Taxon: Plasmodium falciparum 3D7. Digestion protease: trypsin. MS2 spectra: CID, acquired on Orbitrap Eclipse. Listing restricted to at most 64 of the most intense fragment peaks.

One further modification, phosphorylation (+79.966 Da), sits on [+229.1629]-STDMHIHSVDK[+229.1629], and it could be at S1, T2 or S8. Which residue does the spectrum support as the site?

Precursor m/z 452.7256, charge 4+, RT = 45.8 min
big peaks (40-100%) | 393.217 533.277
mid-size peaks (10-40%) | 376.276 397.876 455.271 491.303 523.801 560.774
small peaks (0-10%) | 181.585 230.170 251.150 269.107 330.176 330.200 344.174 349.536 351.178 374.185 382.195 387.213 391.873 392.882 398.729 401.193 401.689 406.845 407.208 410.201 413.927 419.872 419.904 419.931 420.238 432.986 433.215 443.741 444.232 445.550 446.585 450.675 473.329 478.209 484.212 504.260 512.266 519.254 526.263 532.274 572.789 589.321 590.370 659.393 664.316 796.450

The site is S8, that is, [+229.1629]-STDMHIHS[+79.9663]VDK[+229.1629]. What is seen for y6++ at 504.260, b7++ at 526.263 and b3 at 533.277 fits S8 and does not fit T2. On the basis of y6++ at 504.260, b7++ at 526.263 and b3 at 533.277, the site that fits is S8, not S1.

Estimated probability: 0.99
Labelled peaks:
y1	376.276
y2	491.303
y3	590.370
y6++	504.260
y7++	572.789
y7+++	382.195
b3	533.277
b4	664.316
b5++	401.193
b7++	526.263
b7+++	351.178
b8+++	406.845
b10+++	478.209
y4-H3PO4	659.393
y4-H3PO4++	330.200
y5-H3PO4	796.450
y5-H3PO4++	398.729
y6-H3PO4++	455.271
y7-H3PO4++	523.801
y8-H3PO4++	589.321
b8-H3PO4++	560.774
HI internal	251.150
MH internal	269.107
MHIH internal	519.254
whole tag	230.170